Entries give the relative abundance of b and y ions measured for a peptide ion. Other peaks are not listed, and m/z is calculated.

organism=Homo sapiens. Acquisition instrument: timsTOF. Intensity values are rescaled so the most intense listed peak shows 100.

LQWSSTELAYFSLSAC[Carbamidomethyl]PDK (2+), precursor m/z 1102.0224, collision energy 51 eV
(515.261; 54) b4
(519.223; 100) y4
(703.341; 16) b6
(877.408; 52) y8
(945.468; 37) b8
(1024.477; 38) y9
(1179.568; 38) b10
(1258.577; 7) y11
(1500.704; 45) y13
(1601.752; 19) y14

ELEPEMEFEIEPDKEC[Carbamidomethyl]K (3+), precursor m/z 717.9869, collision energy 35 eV
(243.134; 34) b2
(307.143; 62) y2
(372.177; 60) b3
(388.684; 45) y6(2+)
(436.186; 21) y3
(564.281; 5) y4
(574.269; 57) y9(2+)
(647.803; 100) y10(2+)
(679.308; 22) y5
(712.324; 53) y11(2+)
(776.361; 44) y6
(777.844; 35) y12(2+)
(858.355; 35) b7
(890.892; 38) y14(2+)
(905.403; 23) y7
(923.409; 61) b15(2+)
(955.413; 34) y15(2+)
(1018.487; 51) y8
(1294.598; 32) y10

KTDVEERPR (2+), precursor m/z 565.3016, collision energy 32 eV
(272.172; 65) y2
(345.177; 83) b3
(428.273; 52) y3
(557.315; 65) y4
(573.288; 100) b5
(686.358; 56) y5
(702.330; 80) b6
(785.426; 57) y6
(858.432; 54) b7
(900.453; 41) y7
(1001.501; 45) y8

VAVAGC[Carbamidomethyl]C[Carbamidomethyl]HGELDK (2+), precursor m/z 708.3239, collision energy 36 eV
(262.140; 43) y2
(561.288; 32) y5
(698.347; 100) y6
(855.360; 43) b8
(858.377; 73) y7
(1018.408; 12) y8
(1075.430; 62) y9
(1146.467; 31) y10
(1154.508; 60) b11
(1269.535; 44) b12

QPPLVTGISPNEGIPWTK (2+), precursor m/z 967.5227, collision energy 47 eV
(436.255; 33) b4
(531.293; 100) y4
(535.324; 57) b5
(636.372; 41) b6
(701.398; 44) y6
(830.441; 48) y7
(893.509; 35) b9
(944.484; 40) y8
(1041.536; 31) y9
(1128.568; 47) y10
(1298.674; 38) y12
(1399.722; 51) y13

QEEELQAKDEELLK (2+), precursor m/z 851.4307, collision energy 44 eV
(258.108; 70) b2
(260.197; 40) y2
(373.281; 31) y3
(387.151; 38) b3
(502.324; 48) y4
(516.194; 66) b4
(629.278; 92) b5
(631.366; 69) y5
(746.393; 96) y6
(757.336; 24) b6
(828.373; 23) b7
(874.488; 40) y7
(945.525; 100) y8
(956.468; 26) b8
(1071.495; 28) b9
(1073.584; 30) y9
(1186.668; 46) y10
(1315.710; 37) y11
(1442.665; 6) b12
(1444.753; 44) y12
(1573.796; 30) y13

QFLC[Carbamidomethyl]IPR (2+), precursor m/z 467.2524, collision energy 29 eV
(272.172; 52) y2
(385.256; 28) y3
(389.218; 52) b3
(545.286; 88) y4
(658.370; 100) y5
(805.439; 36) y6

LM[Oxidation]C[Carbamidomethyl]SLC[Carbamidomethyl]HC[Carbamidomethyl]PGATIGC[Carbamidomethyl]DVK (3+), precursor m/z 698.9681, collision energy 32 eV
(261.127; 99) b2
(421.157; 82) b3
(509.255; 100) y10(2+)
(521.239; 37) y4
(539.701; 49) b8(2+)
(578.260; 69) y5
(621.273; 80) b5
(652.256; 9) b11(2+)
(691.344; 59) y6
(702.780; 85) b12(2+)
(737.815; 59) y13(2+)
(792.392; 72) y7
(863.429; 41) y8
(917.889; 80) y16(2+)
(918.363; 83) b7
(1017.503; 70) y10
(1078.394; 60) b8

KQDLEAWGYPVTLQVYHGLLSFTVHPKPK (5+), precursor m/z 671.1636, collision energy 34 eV
(469.313; 15) y4
(485.272; 32) b4
(520.798; 65) y9(2+)
(606.372; 54) y5
(614.314; 25) b5
(685.352; 48) b6
(871.431; 30) b7
(928.452; 100) b8
(982.559; 33) y17(2+)
(1091.516; 34) b9

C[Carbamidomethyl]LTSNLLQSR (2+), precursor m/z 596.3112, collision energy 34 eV
(262.151; 54) y2
(274.122; 54) b2
(375.170; 40) b3
(390.210; 52) y3
(462.202; 40) b4
(503.294; 51) y4
(576.245; 19) b5
(616.378; 29) y5
(730.421; 71) y6
(817.453; 98) y7
(918.500; 100) y8
(1031.584; 19) y9

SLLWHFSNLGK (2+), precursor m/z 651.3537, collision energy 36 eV
(518.293; 100) y5
(637.346; 60) b5
(665.362; 50) y6
(802.421; 66) y7
(988.500; 41) y8
(1098.573; 10) b9

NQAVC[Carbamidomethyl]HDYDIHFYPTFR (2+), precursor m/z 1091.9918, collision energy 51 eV
(314.146; 66) b3
(322.187; 66) y2
(520.288; 100) y4
(825.331; 62) b7
(1080.562; 34) y8

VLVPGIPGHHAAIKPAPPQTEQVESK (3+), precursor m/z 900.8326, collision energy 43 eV
(213.160; 100) b2
(234.145; 61) y2
(312.228; 56) b3
(409.281; 31) b4
(462.256; 29) y4
(466.302; 40) b5
(571.788; 57) y10(2+)
(579.386; 43) b6
(590.314; 21) y5
(607.307; 49) y11(2+)
(631.872; 30) b13(2+)
(655.833; 41) y12(2+)
(695.919; 67) b14(2+)
(719.357; 21) y6
(719.880; 39) y13(2+)
(820.405; 24) y7
(870.520; 10) b9
(915.989; 41) y17(2+)
(941.047; 31) b19(2+)
(948.463; 30) y8
(1013.029; 22) y19(2+)
(1045.516; 15) y9
(1061.556; 72) y20(2+)
(1078.616; 45) b11
(1118.098; 25) y21(2+)
(1142.569; 24) y10
(1146.608; 32) y22(2+)
(1195.135; 62) y23(2+)
(1244.669; 42) y24(2+)
(1310.659; 15) y12
(1390.832; 28) b14
(1438.754; 6) y13

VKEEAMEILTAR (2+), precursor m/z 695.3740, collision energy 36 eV
(347.204; 83) y3
(357.213; 31) b3
(460.288; 100) y4
(557.293; 94) b5
(573.372; 12) y5
(688.333; 80) b6
(702.414; 59) y6
(833.455; 12) y7
(904.492; 39) y8
(930.460; 13) b8
(1033.535; 11) y9
(1144.592; 95) b10
(1162.577; 69) y10